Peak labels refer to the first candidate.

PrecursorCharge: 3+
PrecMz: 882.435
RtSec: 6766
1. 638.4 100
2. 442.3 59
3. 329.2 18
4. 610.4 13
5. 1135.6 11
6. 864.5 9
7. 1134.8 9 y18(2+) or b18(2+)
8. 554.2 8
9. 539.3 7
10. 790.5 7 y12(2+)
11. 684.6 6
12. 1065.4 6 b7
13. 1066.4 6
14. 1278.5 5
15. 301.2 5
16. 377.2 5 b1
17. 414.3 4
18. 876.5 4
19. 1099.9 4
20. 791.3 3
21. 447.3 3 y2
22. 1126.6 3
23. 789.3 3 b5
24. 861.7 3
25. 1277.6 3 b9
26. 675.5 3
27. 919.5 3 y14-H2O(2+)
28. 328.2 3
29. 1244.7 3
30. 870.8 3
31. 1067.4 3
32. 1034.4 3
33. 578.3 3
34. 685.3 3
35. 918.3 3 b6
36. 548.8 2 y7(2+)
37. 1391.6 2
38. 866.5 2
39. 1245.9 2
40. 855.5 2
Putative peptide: [+229.1629]-FPAEDEFPDLSAHNNHM[+15.9949]AK[+229.1629] isolated at M+1 35%; alternatively [+229.1629]-FPAEDEFPDLSAHN[+0.9840]NHM[+15.9949]AK[+229.1629] 5%; alternatively [+229.1629]-FPAEDEFPDLSAHNN[+0.9840]HM[+15.9949]AK[+229.1629] 5%
Measured neutral mass: 2644.283 Da (M+1 peak)

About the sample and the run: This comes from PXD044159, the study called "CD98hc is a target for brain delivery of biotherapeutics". The sample was obtained from Homo sapiens. Proteins were subjected to digestion with trypsin. The peptide ions were fragmented by CID; the mass spectrometer was Orbitrap Fusion. Expect fragment mass errors of up to 0.5 m/z.